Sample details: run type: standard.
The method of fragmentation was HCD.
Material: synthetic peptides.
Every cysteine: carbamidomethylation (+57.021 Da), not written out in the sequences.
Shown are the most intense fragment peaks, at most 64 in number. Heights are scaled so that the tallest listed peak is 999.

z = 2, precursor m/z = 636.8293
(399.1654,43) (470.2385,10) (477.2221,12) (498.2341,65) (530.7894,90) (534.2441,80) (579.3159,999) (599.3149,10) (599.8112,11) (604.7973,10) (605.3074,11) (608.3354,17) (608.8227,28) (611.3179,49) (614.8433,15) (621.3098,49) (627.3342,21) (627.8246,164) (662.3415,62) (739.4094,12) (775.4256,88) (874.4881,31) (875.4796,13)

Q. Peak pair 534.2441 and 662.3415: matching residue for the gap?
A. Here the gap is 128.0974, a match for lysine (K) with its residue mass of 128.0950.

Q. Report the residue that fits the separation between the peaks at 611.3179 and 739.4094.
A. Peak-to-peak difference 128.0915; matches lysine (K), residue mass 128.0950.

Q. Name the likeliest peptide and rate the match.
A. DPWVIKGGMNR (99%)

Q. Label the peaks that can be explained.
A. y4 477.2221, y5 534.2441, y6 662.3415, y7 775.4256, y8 874.4881, y9^2+ 530.7894, y10^2+ 579.3159, b3 399.1654, b4 498.2341, b5 611.3179, b6 739.4094, a4 470.2385, prec-H2O^2+ 627.8246